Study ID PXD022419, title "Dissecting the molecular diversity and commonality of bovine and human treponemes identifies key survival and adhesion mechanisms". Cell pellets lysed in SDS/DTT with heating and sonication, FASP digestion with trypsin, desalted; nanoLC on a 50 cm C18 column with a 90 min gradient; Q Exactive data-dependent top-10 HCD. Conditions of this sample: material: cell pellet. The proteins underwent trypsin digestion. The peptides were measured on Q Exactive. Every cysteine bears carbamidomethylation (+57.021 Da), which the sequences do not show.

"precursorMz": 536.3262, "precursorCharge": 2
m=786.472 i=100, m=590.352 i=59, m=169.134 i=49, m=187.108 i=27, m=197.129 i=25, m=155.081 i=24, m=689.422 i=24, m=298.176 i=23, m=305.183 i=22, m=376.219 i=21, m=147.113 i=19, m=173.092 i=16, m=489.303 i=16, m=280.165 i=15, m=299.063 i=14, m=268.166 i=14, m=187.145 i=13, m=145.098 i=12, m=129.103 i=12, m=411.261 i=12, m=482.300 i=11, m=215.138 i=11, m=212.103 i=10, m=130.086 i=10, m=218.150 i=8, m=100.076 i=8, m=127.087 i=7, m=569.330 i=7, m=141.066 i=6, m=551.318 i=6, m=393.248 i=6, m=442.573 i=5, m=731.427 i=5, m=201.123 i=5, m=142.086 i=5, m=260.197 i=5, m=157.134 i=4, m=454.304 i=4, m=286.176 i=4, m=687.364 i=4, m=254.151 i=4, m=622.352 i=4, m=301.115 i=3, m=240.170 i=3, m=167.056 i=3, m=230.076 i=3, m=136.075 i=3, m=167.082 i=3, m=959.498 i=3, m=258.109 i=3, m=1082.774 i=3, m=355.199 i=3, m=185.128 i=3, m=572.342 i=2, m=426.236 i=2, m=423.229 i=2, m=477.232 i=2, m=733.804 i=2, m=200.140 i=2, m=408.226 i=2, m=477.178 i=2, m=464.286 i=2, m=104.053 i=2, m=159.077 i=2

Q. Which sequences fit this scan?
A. ATIPVTLASAK (very high)

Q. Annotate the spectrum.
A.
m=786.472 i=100 y8+, m=590.352 i=59 y6+, m=169.134 i=49 int(PV-CO), m=187.108 i=27 ?, m=197.129 i=25 int(PV), m=155.081 i=24 b2-H2O+, m=689.422 i=24 y7+, m=298.176 i=23 int(PVT), m=305.183 i=22 y3+, m=376.219 i=21 y4+, m=147.113 i=19 y1+, m=173.092 i=16 b2+, m=489.303 i=16 y5+, m=280.165 i=15 int(PVT-H2O), m=299.063 i=14 ?, m=268.166 i=14 b3-H2O+, m=187.145 i=13 int(TI-CO), m=145.098 i=12 a2+, m=129.103 i=12 y1-H2O+, m=411.261 i=12 int(TIPV), m=482.300 i=11 b5+, m=215.138 i=11 int(TI), m=212.103 i=10 ?, m=130.086 i=10 y1-NH3+, m=218.150 i=8 y2+, m=100.076 i=8 ?, m=127.087 i=7 ?, m=569.330 i=7 int(PVTLAS), m=141.066 i=6 int(AS-H2O), m=551.318 i=6 ?, m=393.248 i=6 ?, m=442.573 i=5 ?, m=731.427 i=5 ?, m=201.123 i=5 y2-NH3+, m=142.086 i=5 ?, m=260.197 i=5 ?, m=157.134 i=4 int(LA-CO), m=454.304 i=4 a5+, m=286.176 i=4 b3+, m=687.364 i=4 ?, m=254.151 i=4 ?, m=622.352 i=4 ?, m=301.115 i=3 ?, m=240.170 i=3 ?, m=167.056 i=3 ?, m=230.076 i=3 ?, m=136.075 i=3 ?, m=167.082 i=3 ?, m=959.498 i=3 ?, m=258.109 i=3 ?, m=1082.774 i=3 ?, m=355.199 i=3 ?, m=185.128 i=3 int(LA), m=572.342 i=2 y6-H2O+, m=426.236 i=2 ?, m=423.229 i=2 ?, m=477.232 i=2 ?, m=733.804 i=2 ?, m=200.140 i=2 y2-H2O+, m=408.226 i=2 ?, m=477.178 i=2 ?, m=464.286 i=2 b5-H2O+, m=104.053 i=2 ?, m=159.077 i=2 int(AS)

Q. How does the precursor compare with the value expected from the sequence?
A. The m/z should be 536.3241 in theory, so the error is +4.0 ppm.

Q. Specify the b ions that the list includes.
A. b2, b3 and b5.